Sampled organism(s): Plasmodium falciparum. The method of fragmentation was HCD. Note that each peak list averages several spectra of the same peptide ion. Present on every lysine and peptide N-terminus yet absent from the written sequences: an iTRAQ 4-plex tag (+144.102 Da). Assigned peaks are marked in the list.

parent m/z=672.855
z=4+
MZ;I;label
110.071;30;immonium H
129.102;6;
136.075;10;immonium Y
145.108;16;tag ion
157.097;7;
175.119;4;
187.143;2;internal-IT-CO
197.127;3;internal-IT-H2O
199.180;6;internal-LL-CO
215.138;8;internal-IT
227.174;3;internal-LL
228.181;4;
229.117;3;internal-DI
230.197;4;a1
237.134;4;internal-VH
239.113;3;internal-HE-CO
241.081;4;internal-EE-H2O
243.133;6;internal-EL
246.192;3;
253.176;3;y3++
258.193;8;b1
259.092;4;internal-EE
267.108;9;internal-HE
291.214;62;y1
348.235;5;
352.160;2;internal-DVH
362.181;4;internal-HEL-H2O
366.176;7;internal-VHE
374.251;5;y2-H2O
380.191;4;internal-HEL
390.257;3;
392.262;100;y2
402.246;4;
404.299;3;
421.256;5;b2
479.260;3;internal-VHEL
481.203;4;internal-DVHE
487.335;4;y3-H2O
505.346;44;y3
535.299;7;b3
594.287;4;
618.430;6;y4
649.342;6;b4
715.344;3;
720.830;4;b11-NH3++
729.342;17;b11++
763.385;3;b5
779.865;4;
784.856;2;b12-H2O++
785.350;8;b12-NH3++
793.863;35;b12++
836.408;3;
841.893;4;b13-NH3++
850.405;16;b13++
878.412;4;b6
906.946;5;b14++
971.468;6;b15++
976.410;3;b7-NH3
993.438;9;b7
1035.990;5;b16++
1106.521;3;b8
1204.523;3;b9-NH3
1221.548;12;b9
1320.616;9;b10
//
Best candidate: LYNNNDDIDVHELLEEIITK (prob. 99%)
Modifications: only the fixed ones | Matched intensity: 91% | Residues the ladder does not order: none